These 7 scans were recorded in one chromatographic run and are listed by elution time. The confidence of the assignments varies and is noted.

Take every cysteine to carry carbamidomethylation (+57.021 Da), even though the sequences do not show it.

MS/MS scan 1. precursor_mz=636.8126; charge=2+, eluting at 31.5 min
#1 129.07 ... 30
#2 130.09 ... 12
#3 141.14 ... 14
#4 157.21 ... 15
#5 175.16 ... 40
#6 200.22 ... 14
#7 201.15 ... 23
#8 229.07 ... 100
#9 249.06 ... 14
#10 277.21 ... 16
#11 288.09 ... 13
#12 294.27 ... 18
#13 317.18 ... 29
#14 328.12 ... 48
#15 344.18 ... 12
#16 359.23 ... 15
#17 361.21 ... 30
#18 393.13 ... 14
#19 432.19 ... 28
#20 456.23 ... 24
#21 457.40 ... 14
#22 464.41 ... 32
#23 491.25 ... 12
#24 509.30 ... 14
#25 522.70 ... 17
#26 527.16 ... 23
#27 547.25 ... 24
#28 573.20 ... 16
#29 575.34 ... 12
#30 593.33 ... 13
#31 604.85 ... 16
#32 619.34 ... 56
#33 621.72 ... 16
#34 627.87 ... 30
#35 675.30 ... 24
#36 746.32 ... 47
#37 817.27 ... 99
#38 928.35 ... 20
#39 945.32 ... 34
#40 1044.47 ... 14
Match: [Delta:H(2)C(2)]-SDVQAAKDDAAR
P(correct): 0.85
Could also be: none of these (0.15)
Explained intensity: 64%; Cleavages seen: 9 of 11
Identified fragments:
#1 129.07 ... 30 unknown
#2 130.09 ... 12 unknown
#3 141.14 ... 14 unknown
#4 157.21 ... 15 unknown
#5 175.16 ... 40 y1
#6 200.22 ... 14 unknown
#7 201.15 ... 23 a2
#8 229.07 ... 100 b2
#9 249.06 ... 14 unknown
#10 277.21 ... 16 unknown
#11 288.09 ... 13 unknown
#12 294.27 ... 18 unknown
#13 317.18 ... 29 y3
#14 328.12 ... 48 b3
#15 344.18 ... 12 unknown
#16 359.23 ... 15 unknown
#17 361.21 ... 30 unknown
#18 393.13 ... 14 unknown
#19 432.19 ... 28 y4
#20 456.23 ... 24 b4
#21 457.40 ... 14 unknown
#22 464.41 ... 32 y9-H2O 2+
#23 491.25 ... 12 unknown
#24 509.30 ... 14 b5-H2O
#25 522.70 ... 17 y10 2+
#26 527.16 ... 23 b5
#27 547.25 ... 24 y5
#28 573.20 ... 16 unknown
#29 575.34 ... 12 unknown
#30 593.33 ... 13 unknown
#31 604.85 ... 16 unknown
#32 619.34 ... 56 unknown
#33 621.72 ... 16 unknown
#34 627.87 ... 30 parent-H2O 2+
#35 675.30 ... 24 y6
#36 746.32 ... 47 y7
#37 817.27 ... 99 y8
#38 928.35 ... 20 y9-NH3 or a9
#39 945.32 ... 34 y9
#40 1044.47 ... 14 y10

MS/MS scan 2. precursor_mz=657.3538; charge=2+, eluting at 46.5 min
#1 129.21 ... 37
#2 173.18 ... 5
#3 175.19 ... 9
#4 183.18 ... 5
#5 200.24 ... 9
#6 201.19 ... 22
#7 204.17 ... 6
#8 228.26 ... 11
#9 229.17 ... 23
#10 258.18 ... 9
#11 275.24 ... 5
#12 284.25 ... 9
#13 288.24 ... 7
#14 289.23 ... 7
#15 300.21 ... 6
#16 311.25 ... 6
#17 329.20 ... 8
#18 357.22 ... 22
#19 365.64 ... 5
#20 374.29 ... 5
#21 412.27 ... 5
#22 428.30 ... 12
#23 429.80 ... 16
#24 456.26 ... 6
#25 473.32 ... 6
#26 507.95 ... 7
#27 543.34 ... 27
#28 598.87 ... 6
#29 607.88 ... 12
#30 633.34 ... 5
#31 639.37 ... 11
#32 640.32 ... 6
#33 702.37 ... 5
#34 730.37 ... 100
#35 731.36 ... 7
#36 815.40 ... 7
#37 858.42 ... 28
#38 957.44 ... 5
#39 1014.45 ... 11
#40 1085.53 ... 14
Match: VEAGVKPCGLGAR
P(correct): 0.99
Explained intensity: 71%; Cleavages seen: 9 of 12
Identified fragments:
#1 129.21 ... 37 unknown
#2 173.18 ... 5 unknown
#3 175.19 ... 9 y1
#4 183.18 ... 5 unknown
#5 200.24 ... 9 unknown
#6 201.19 ... 22 a2
#7 204.17 ... 6 unknown
#8 228.26 ... 11 y2-H2O
#9 229.17 ... 23 b2
#10 258.18 ... 9 unknown
#11 275.24 ... 5 unknown
#12 284.25 ... 9 unknown
#13 288.24 ... 7 unknown
#14 289.23 ... 7 unknown
#15 300.21 ... 6 b3
#16 311.25 ... 6 unknown
#17 329.20 ... 8 a4
#18 357.22 ... 22 b4
#19 365.64 ... 5 y7 2+
#20 374.29 ... 5 unknown
#21 412.27 ... 5 unknown
#22 428.30 ... 12 a5
#23 429.80 ... 16 y8 2+
#24 456.26 ... 6 unknown
#25 473.32 ... 6 y5
#26 507.95 ... 7 y10 2+
#27 543.34 ... 27 y11 2+
#28 598.87 ... 6 y12-H2O 2+
#29 607.88 ... 12 y12 2+
#30 633.34 ... 5 y6
#31 639.37 ... 11 unknown
#32 640.32 ... 6 unknown
#33 702.37 ... 5 unknown
#34 730.37 ... 100 y7
#35 731.36 ... 7 y7 M+1
#36 815.40 ... 7 unknown
#37 858.42 ... 28 y8
#38 957.44 ... 5 y9
#39 1014.45 ... 11 y10
#40 1085.53 ... 14 y11

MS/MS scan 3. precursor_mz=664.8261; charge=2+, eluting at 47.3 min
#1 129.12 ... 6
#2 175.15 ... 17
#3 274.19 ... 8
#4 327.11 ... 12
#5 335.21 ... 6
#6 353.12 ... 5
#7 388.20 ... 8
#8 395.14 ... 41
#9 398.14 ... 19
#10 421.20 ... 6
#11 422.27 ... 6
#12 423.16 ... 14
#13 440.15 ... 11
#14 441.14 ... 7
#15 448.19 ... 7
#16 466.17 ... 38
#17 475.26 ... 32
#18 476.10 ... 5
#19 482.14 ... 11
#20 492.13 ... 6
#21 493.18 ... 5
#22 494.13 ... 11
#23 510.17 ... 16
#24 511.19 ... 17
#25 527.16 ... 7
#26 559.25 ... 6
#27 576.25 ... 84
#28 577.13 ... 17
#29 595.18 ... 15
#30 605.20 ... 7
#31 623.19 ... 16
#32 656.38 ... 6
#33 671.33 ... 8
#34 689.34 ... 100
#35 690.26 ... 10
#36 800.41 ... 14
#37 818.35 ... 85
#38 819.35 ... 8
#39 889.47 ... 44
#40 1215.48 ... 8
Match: ID[Dehydrated]DNAELTSNVR
P(correct): 0.45
Could also be: IDD[Dehydrated]NAELTSNVR (0.45)
From protein: Uncharacterized protein (SPN3US_0054, G5DEE7)
Identified fragments (top candidate):
#1 129.12 ... 6 unknown
#2 175.15 ... 17 y1
#3 274.19 ... 8 y2
#4 327.11 ... 12 unknown
#5 335.21 ... 6 unknown
#6 353.12 ... 5 unknown
#7 388.20 ... 8 y3
#8 395.14 ... 41 unknown
#9 398.14 ... 19 unknown
#10 421.20 ... 6 unknown
#11 422.27 ... 6 unknown
#12 423.16 ... 14 b4-NH3
#13 440.15 ... 11 b4
#14 441.14 ... 7 unknown
#15 448.19 ... 7 unknown
#16 466.17 ... 38 unknown
#17 475.26 ... 32 y4
#18 476.10 ... 5 y4 M+1
#19 482.14 ... 11 unknown
#20 492.13 ... 6 unknown
#21 493.18 ... 5 unknown
#22 494.13 ... 11 b5-NH3
#23 510.17 ... 16 unknown
#24 511.19 ... 17 b5
#25 527.16 ... 7 unknown
#26 559.25 ... 6 y5-NH3
#27 576.25 ... 84 y5
#28 577.13 ... 17 y5 M+1
#29 595.18 ... 15 unknown
#30 605.20 ... 7 unknown
#31 623.19 ... 16 b6-NH3
#32 656.38 ... 6 unknown
#33 671.33 ... 8 y6-H2O
#34 689.34 ... 100 y6
#35 690.26 ... 10 y6 M+1
#36 800.41 ... 14 y7-H2O
#37 818.35 ... 85 y7
#38 819.35 ... 8 y7 M+1
#39 889.47 ... 44 y8
#40 1215.48 ... 8 y11

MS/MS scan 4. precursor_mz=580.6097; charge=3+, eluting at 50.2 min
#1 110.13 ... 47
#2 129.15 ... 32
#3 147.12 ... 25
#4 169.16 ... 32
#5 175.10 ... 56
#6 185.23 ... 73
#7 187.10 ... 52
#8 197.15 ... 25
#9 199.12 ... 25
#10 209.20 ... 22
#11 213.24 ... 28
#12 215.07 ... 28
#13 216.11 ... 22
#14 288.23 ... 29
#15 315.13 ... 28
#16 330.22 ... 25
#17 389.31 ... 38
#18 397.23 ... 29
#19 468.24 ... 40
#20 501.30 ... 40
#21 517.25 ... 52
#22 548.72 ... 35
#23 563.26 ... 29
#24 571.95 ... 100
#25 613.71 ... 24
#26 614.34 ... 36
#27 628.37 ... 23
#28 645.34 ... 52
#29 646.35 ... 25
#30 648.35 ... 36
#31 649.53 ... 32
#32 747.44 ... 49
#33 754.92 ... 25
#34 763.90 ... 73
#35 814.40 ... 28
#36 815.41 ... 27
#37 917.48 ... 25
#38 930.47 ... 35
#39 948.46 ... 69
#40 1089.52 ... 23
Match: [Acetyl]-ATDIAHNCGLQQVDR
P(correct): 0.80
Could also be: none of these (0.20)
Identified fragments:
#1 110.13 ... 47 imm(H)
#2 129.15 ... 32 unknown
#3 147.12 ... 25 unknown
#4 169.16 ... 32 unknown
#5 175.10 ... 56 y1
#6 185.23 ... 73 unknown
#7 187.10 ... 52 a2
#8 197.15 ... 25 b2-H2O
#9 199.12 ... 25 unknown
#10 209.20 ... 22 unknown
#11 213.24 ... 28 unknown
#12 215.07 ... 28 b2
#13 216.11 ... 22 unknown
#14 288.23 ... 29 unknown
#15 315.13 ... 28 unknown
#16 330.22 ... 25 b3
#17 389.31 ... 38 y3
#18 397.23 ... 29 unknown
#19 468.24 ... 40 unknown
#20 501.30 ... 40 unknown
#21 517.25 ... 52 y4
#22 548.72 ... 35 b10 2+
#23 563.26 ... 29 unknown
#24 571.95 ... 100 unknown
#25 613.71 ... 24 y10 2+
#26 614.34 ... 36 unknown
#27 628.37 ... 23 y5-NH3
#28 645.34 ... 52 y5
#29 646.35 ... 25 y5 M+1
#30 648.35 ... 36 unknown
#31 649.53 ... 32 unknown
#32 747.44 ... 49 unknown
#33 754.92 ... 25 unknown
#34 763.90 ... 73 unknown
#35 814.40 ... 28 unknown
#36 815.41 ... 27 unknown
#37 917.48 ... 25 unknown
#38 930.47 ... 35 unknown
#39 948.46 ... 69 unknown
#40 1089.52 ... 23 y9

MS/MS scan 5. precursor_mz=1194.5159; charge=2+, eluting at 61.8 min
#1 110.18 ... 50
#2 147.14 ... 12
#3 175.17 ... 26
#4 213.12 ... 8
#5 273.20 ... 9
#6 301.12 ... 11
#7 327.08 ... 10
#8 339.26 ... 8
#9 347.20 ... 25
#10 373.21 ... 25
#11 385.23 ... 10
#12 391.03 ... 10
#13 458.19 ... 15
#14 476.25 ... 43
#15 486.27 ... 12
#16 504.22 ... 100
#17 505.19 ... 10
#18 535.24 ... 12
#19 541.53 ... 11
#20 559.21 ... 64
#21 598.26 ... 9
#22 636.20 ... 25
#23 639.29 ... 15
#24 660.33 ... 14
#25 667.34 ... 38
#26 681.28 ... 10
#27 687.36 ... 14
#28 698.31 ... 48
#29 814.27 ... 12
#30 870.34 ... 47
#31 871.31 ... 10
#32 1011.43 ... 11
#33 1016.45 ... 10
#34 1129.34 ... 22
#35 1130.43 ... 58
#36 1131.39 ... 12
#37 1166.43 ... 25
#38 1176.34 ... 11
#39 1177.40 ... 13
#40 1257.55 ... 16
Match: VD[Dehydrated]GLHYFSDDKGSDGDQTYMR
P(correct): 0.80
Could also be: none of these (0.20)
Identified fragments:
#1 110.18 ... 50 imm(H)
#2 147.14 ... 12 unknown
#3 175.17 ... 26 y1
#4 213.12 ... 8 unknown
#5 273.20 ... 9 unknown
#6 301.12 ... 11 unknown
#7 327.08 ... 10 unknown
#8 339.26 ... 8 a4
#9 347.20 ... 25 unknown
#10 373.21 ... 25 unknown
#11 385.23 ... 10 unknown
#12 391.03 ... 10 unknown
#13 458.19 ... 15 unknown
#14 476.25 ... 43 a5
#15 486.27 ... 12 b5-H2O
#16 504.22 ... 100 b5
#17 505.19 ... 10 b5 M+1
#18 535.24 ... 12 unknown
#19 541.53 ... 11 unknown
#20 559.21 ... 64 unknown
#21 598.26 ... 9 unknown
#22 636.20 ... 25 unknown
#23 639.29 ... 15 a6
#24 660.33 ... 14 unknown
#25 667.34 ... 38 b6
#26 681.28 ... 10 y5-NH3
#27 687.36 ... 14 unknown
#28 698.31 ... 48 y5
#29 814.27 ... 12 b7
#30 870.34 ... 47 y7
#31 871.31 ... 10 y7 M+1
#32 1011.43 ... 11 y17 2+
#33 1016.45 ... 10 b9
#34 1129.34 ... 22 y10
#35 1130.43 ... 58 unknown
#36 1131.39 ... 12 unknown
#37 1166.43 ... 25 unknown
#38 1176.34 ... 11 unknown
#39 1177.40 ... 13 unknown
#40 1257.55 ... 16 y11

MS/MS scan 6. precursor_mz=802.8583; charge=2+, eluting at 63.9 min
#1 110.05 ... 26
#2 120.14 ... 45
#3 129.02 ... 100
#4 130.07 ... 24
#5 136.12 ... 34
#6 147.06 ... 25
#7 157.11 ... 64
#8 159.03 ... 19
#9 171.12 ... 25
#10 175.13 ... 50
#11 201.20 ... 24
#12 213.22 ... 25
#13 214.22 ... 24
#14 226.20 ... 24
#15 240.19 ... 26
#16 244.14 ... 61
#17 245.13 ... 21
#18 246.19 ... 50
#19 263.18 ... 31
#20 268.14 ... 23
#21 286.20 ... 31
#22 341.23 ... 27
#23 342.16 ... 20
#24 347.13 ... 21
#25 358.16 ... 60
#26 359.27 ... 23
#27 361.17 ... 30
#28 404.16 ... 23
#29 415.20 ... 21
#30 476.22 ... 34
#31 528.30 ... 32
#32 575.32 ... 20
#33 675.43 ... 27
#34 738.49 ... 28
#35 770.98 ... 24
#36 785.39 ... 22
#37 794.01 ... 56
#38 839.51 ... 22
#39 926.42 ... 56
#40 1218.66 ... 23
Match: FDSTDISTYVN[Deamidated]DAR
P(correct): 0.99
Explained intensity: 36%; Cleavages seen: 9 of 13; From protein: Nucleotide pyrophosphohydrolase (SPN3US_0235, G5DEX8)
Identified fragments:
#1 110.05 ... 26 unknown
#2 120.14 ... 45 unknown
#3 129.02 ... 100 unknown
#4 130.07 ... 24 unknown
#5 136.12 ... 34 imm(Y)
#6 147.06 ... 25 unknown
#7 157.11 ... 64 y1-H2O
#8 159.03 ... 19 unknown
#9 171.12 ... 25 unknown
#10 175.13 ... 50 y1
#11 201.20 ... 24 unknown
#12 213.22 ... 25 unknown
#13 214.22 ... 24 unknown
#14 226.20 ... 24 unknown
#15 240.19 ... 26 unknown
#16 244.14 ... 61 unknown
#17 245.13 ... 21 unknown
#18 246.19 ... 50 y2
#19 263.18 ... 31 b2
#20 268.14 ... 23 unknown
#21 286.20 ... 31 unknown
#22 341.23 ... 27 unknown
#23 342.16 ... 20 unknown
#24 347.13 ... 21 unknown
#25 358.16 ... 60 unknown
#26 359.27 ... 23 unknown
#27 361.17 ... 30 y3
#28 404.16 ... 23 unknown
#29 415.20 ... 21 unknown
#30 476.22 ... 34 y4
#31 528.30 ... 32 unknown
#32 575.32 ... 20 y5
#33 675.43 ... 27 unknown
#34 738.49 ... 28 y6
#35 770.98 ... 24 unknown
#36 785.39 ... 22 unknown
#37 794.01 ... 56 parent-H2O 2+
#38 839.51 ... 22 y7
#39 926.42 ... 56 y8
#40 1218.66 ... 23 unknown

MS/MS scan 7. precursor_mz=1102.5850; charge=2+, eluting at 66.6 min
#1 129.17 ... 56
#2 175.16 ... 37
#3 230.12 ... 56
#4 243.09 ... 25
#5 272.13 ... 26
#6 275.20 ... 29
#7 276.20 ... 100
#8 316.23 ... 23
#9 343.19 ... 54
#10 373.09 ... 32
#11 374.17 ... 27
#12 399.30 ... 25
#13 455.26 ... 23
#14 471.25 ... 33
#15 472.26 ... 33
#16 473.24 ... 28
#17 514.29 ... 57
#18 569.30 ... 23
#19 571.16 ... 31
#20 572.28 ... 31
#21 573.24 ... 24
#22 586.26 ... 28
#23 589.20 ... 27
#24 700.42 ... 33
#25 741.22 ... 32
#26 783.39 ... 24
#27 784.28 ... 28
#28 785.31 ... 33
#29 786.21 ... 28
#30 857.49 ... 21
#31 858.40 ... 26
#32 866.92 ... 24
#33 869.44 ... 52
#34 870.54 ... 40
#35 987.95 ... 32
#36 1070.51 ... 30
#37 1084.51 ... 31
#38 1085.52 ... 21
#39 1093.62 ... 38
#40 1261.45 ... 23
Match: TKIELDQDYIDERLPVAGK isolated at M+1
P(correct): 0.90
Explained intensity: 35%; Cleavages seen: 8 of 18
Identified fragments:
#1 129.17 ... 56 y1-H2O
#2 175.16 ... 37 unknown
#3 230.12 ... 56 b2
#4 243.09 ... 25 unknown
#5 272.13 ... 26 unknown
#6 275.20 ... 29 y3
#7 276.20 ... 100 unknown
#8 316.23 ... 23 unknown
#9 343.19 ... 54 b3
#10 373.09 ... 32 unknown
#11 374.17 ... 27 y4
#12 399.30 ... 25 unknown
#13 455.26 ... 23 b4-NH3
#14 471.25 ... 33 y5
#15 472.26 ... 33 b4
#16 473.24 ... 28 unknown
#17 514.29 ... 57 unknown
#18 569.30 ... 23 unknown
#19 571.16 ... 31 unknown
#20 572.28 ... 31 unknown
#21 573.24 ... 24 unknown
#22 586.26 ... 28 unknown
#23 589.20 ... 27 unknown
#24 700.42 ... 33 b6
#25 741.22 ... 32 unknown
#26 783.39 ... 24 unknown
#27 784.28 ... 28 unknown
#28 785.31 ... 33 unknown
#29 786.21 ... 28 unknown
#30 857.49 ... 21 y15-H2O 2+
#31 858.40 ... 26 unknown
#32 866.92 ... 24 b14 2+ or y15 2+
#33 869.44 ... 52 y8
#34 870.54 ... 40 unknown
#35 987.95 ... 32 y17 2+
#36 1070.51 ... 30 unknown
#37 1084.51 ... 31 unknown
#38 1085.52 ... 21 unknown
#39 1093.62 ... 38 unknown
#40 1261.45 ... 23 unknown

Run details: Source organism: Salmonella phage SPN3US. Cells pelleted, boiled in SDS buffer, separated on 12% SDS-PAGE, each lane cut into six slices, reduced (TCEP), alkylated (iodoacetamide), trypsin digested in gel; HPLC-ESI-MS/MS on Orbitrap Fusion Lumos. Sample conditions: material: cells; medium: M9CA medium with glucose. Proteins were cut into peptides with trypsin. The spectra were recorded on Orbitrap Fusion Lumos. Fragment masses are of low resolution, good to about 0.5 m/z.